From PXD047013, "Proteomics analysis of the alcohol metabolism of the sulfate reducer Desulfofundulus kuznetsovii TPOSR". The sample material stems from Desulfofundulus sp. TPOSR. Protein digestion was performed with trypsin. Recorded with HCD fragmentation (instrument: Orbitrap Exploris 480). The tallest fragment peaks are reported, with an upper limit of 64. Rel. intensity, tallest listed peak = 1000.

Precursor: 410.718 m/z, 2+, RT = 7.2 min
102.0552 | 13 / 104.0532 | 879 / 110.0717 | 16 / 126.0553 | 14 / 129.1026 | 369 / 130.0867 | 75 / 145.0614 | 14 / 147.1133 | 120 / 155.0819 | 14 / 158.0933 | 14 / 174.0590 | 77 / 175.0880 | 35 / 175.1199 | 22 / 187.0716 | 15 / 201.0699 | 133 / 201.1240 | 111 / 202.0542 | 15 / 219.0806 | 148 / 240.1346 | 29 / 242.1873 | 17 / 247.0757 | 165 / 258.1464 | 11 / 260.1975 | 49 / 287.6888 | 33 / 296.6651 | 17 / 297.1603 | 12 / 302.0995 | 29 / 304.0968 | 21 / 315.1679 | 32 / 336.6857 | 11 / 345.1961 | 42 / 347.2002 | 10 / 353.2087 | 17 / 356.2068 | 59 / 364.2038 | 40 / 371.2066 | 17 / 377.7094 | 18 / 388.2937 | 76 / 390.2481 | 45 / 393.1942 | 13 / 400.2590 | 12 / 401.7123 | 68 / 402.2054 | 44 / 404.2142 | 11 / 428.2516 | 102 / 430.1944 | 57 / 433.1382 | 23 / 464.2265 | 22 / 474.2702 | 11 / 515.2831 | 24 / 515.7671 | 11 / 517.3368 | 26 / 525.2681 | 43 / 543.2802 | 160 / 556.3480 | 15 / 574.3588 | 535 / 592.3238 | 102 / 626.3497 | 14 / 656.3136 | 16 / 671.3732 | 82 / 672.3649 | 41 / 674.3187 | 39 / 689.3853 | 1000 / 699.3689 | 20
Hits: {"MDGEKIK": "almost certain, 99%"}
Mods: none
Monoisotopic mass: 819.4160 Da
Matched intensity: 78%
From protein: Transketolase (SAMN02745219_00565, A0A1M6C1U9)
Position in protein: 1-7
Residues whose order the peaks leave open: none
Annotation: {"y1+ +K": 147.1133, "y2+ +I": 260.1975, "y3+ +K": 388.2937, "y4+ +E": 517.3368, "y5+ +G": 574.3588, "y6+ +D": 689.3853, "y6++": 345.1961, "b2+ +MD": 247.0757, "b3+ +G": 304.0968, "b4+ +E": 433.1382, "b6+ +KI": 674.3187, "y1-H2O+": 129.1026, "y1-NH3+": 130.0867, "y2-H2O+": 242.1873, "y5-H2O+": 556.3480, "y6-H2O+": 671.3732, "y6-NH3+": 672.3649, "y6-NH3++": 336.6857, "b6-H2O+": 656.3136, "a2+": 219.0806, "precursor-H2O++": 401.7123, "precursor-NH3++": 402.2054, "GE internal": 187.0716, "EK-H2O internal": 240.1346, "EK internal": 258.1464, "DGE internal": 302.0995, "GEK internal": 315.1679, "GEKI internal": 428.2516, "DGEK internal": 430.1944, "Imm-E": 102.0552, "Imm-M": 104.0532}